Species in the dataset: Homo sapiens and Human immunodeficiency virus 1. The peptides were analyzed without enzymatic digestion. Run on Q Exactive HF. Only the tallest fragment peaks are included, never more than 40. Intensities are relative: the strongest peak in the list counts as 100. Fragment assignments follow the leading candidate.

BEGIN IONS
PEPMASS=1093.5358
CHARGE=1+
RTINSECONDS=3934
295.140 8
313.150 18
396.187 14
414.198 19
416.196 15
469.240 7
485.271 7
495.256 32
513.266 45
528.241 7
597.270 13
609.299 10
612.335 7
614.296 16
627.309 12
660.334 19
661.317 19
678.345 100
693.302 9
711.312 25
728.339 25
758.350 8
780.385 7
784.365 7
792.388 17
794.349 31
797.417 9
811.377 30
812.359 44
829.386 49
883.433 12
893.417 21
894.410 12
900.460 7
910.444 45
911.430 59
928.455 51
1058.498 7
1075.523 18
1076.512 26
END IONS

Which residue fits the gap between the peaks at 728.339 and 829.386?
The gap comes to 101.047. The residue that fits is threonine (T), residue mass 101.048.

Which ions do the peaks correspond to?
y6 at 678.345 | y7 at 792.388 | b4 at 416.196 | b6 at 614.296 | b7 at 728.339 | b8 at 829.386 | b9 at 928.455 | y6-H2O at 660.334 | y6-NH3 at 661.317 | b6-NH3 at 597.270 | b7-NH3 at 711.312 | b8-H2O at 811.377 | b8-NH3 at 812.359 | b9-H2O at 910.444 | b9-NH3 at 911.430 | a9 at 900.460 | precursor-H2O at 1075.523 | precursor-NH3 at 1076.512 | internal-NPT-H2O at 295.140 | internal-NPT at 313.150 | internal-PTNT at 414.198 | internal-PTNTV at 513.266

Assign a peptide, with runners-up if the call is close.
VAMNPTNTVF
Confidence: very strong, 99%

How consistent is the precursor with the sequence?
The calculated m/z is 1093.5347, so the error is +1.0 ppm.

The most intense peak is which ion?
The peak at m/z 678.345 belongs to y6, i.e. the last 6 residues (PTNTVF), charge 1+.